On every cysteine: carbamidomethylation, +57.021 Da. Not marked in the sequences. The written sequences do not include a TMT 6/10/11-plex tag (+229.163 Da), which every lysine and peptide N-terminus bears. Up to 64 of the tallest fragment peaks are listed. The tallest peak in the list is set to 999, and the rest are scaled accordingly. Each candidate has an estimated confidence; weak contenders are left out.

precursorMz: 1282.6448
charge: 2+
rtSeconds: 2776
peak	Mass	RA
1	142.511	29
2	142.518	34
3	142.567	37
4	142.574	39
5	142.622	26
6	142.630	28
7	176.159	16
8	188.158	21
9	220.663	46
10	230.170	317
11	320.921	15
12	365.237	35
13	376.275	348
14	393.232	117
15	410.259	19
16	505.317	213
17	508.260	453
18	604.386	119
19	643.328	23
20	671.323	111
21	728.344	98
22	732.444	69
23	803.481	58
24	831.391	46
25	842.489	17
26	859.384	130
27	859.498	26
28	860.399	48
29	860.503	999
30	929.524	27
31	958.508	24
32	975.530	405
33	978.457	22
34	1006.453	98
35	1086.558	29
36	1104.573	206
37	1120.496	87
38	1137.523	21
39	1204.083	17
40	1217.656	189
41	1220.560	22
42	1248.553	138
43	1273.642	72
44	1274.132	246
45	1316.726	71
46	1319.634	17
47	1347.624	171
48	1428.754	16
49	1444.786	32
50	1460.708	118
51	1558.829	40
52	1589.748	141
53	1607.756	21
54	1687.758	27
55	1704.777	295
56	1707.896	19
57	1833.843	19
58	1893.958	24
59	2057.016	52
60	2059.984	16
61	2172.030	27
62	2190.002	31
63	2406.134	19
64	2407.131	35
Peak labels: 860.503 -> y6 | 508.260 -> b2 | 975.530 -> y7 | 376.275 -> y1 | 230.170 -> tag ion | 1704.777 -> b12 | 1274.132 -> prec-NH3++ | 505.317 -> y2 | 1104.573 -> y8 | 1217.656 -> y9 | 1347.624 -> b9 | 1589.748 -> b11 | 1248.553 -> b8 | 859.384 -> b5 | 604.386 -> y3 | 1460.708 -> b10 | 393.232 -> b1 | 671.323 -> b3 | 728.344 -> b4 | 1006.453 -> b6 | 1120.496 -> b7 | 1273.642 -> prec-H2O++ | 1316.726 -> y10 | 732.444 -> y4 | 803.481 -> y5 | 2057.016 -> y16 | 831.391 -> a5 | 1558.829 -> y12 | 365.237 -> a1 | 1444.786 -> y11 | 1086.558 -> y8-H2O | 1687.758 -> b12-NH3 | 2172.030 -> y17 | 958.508 -> y7-NH3 | 1893.958 -> y15 | 643.328 -> a3 | 978.457 -> a6 | 1220.560 -> a8 | 1319.634 -> a9 | 842.489 -> y6-H2O
Leading candidate: YDYGMFNQVIEN[+0.9840]GAQVEK
Confidence: very strong, 99%
Modifications: deamidation on N12
Formula: C109[13C]8H176N24[15N]2O36S
Error: +3.1 ppm
Share of listed intensity explained: 90%
Bond coverage: 17 of 17
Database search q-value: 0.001
Source protein: Alpha-1,4 glucan phosphorylase (DQK91_00720, A0A6P1ZKK9)
Protein positions: 170-187
Observed mass: 2563.275 Da

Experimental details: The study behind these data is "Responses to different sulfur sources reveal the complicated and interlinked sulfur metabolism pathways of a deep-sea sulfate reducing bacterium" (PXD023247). The sample was sourced from Oceanidesulfovibrio marinus. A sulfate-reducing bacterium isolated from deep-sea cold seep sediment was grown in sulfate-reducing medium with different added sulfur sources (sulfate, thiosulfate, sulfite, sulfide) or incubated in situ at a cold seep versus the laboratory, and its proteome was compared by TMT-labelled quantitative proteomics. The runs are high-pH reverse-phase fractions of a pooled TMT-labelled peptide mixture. Proteins were proteolysed with trypsin. Instrument: Q Exactive Plus; fragmentation: HCD.